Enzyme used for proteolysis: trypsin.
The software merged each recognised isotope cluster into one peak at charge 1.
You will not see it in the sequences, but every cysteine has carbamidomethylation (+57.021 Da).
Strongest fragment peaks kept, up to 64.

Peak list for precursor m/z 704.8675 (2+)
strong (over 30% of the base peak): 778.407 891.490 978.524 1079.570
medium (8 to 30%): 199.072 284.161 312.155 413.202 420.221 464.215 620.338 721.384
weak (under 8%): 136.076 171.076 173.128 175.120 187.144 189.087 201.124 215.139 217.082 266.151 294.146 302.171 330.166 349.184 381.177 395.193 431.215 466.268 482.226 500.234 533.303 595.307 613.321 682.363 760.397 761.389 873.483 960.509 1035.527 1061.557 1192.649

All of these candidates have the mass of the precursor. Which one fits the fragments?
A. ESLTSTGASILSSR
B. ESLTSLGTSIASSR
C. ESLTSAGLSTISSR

Best fit: B
Totals of matched b and y ions: 9 for A, 14 for B and 9 for C.

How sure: 99%
Interpreted peaks: 173.128 = internal SL-CO, 175.120 = y1, 187.144 = internal LT-CO, 189.087 = a2, 199.072 = b2-H2O, 201.124 = internal SL, 215.139 = internal LT, 217.082 = b2, 302.171 = a3, 312.155 = b3-H2O, 330.166 = b3, 349.184 = y3, 413.202 = b4-H2O, 420.221 = y4, 431.215 = b4, 500.234 = b5-H2O, 533.303 = y5, 613.321 = b6-H2O, 620.338 = y6, 721.384 = y7, 760.397 = y8-H2O, 778.407 = y8, 873.483 = y9-H2O, 891.490 = y9, 960.509 = y10-H2O, 978.524 = y10, 1061.557 = y11-H2O, 1079.570 = y11, 1192.649 = y12